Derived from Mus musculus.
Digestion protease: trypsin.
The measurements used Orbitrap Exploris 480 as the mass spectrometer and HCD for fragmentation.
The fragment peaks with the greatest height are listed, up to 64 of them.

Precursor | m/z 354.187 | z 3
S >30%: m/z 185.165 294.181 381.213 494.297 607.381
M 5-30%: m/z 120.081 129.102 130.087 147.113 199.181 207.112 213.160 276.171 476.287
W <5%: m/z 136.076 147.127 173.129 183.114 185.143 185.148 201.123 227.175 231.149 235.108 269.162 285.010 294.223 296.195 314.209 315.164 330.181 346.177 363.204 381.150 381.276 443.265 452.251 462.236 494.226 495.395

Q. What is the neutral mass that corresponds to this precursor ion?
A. Neutral mass = 3 × (m/z − 1.00728) = 1059.539 Da.

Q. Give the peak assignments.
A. 147.113 -> y1 +K; 294.181 -> y2 +F; 183.114 -> y3 2+ +A; 452.251 -> y4 +S; 315.164 -> b3 +KGE; 462.236 -> b4 +F; 129.102 -> y1-H2O; 130.087 -> y1-NH3; 276.171 -> y2-H2O; 120.081 -> F immonium

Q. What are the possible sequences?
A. KGEFFSAFK (prob. 99%)

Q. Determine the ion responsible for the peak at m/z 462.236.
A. That's b4 at m/z 462.236, in other words the first 4 residues (KGEF), charge 1+.